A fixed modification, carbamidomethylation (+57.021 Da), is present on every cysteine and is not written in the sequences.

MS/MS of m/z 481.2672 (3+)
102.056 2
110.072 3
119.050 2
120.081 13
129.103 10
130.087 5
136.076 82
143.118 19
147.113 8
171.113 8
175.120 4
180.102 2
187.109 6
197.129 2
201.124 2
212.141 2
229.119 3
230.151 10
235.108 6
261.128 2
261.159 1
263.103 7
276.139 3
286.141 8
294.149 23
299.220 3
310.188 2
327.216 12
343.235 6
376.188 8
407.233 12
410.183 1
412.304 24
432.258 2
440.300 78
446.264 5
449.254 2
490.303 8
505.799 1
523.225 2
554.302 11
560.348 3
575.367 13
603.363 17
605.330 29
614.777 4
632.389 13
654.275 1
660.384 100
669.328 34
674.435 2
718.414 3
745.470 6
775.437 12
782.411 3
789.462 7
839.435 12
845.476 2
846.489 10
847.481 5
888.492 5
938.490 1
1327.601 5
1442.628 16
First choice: RVALYGIDFLM[Oxidation]K
Confidence: high, 99%
PTMs: oxidation on M11 | Elemental formula: C67H108N16O17S | Precursor error: -0.1 ppm | Share of listed intensity explained: 86% | Bond coverage: 9 of 11 | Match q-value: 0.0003 | Neutral mass: 1440.780 Da
Assigned peaks:
- immonium F, 120.081
- y1-H2O, 129.103
- y1-NH3, 130.087
- immonium Y, 136.076
- int. VA-CO, 143.118
- y1, 147.113
- int. VA, 171.113
- int. ID-CO, 201.124
- b4-NH3(2+), 212.141
- int. ID, 229.119
- y2-CH4SO, 230.151
- int. DF-CO, 235.108
- int. LM[Oxidation], 261.128
- int. FL, 261.159
- int. DF, 263.103
- y2-H2O, 276.139
- int. GID, 286.141
- y2, 294.149
- a3, 299.220
- b3-NH3, 310.188
- b3, 327.216
- y3-CH4SO, 343.235
- int. IDF, 376.188
- y3, 407.233
- a4, 412.304
- b4, 440.300
- y4-CH4SO, 490.303
- int. DFLM[Oxidation], 523.225
- y4, 554.302
- a5, 575.367
- b5, 603.363
- y5-CH4SO, 605.330
- a6, 632.389
- b6, 660.384
- y5, 669.328
- y6-CH4SO, 718.414
- y7-CH4SO, 775.437
- y6, 782.411
- y7, 839.435
- b8, 888.492

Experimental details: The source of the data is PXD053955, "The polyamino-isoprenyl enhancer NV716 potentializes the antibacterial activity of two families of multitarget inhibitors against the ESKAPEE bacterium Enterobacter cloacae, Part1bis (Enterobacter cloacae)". The biological source of the sample is Enterobacter cloacae. Recorded for this sample: strain: ATCC 23355; material: cell lysate; extract: streptavidin enrichment of click-labelled proteins. Digestion enzyme: trypsin. Instrument = Q Exactive Plus. Where isotope peaks gave a fragment's charge, it was converted to its singly charged m/z.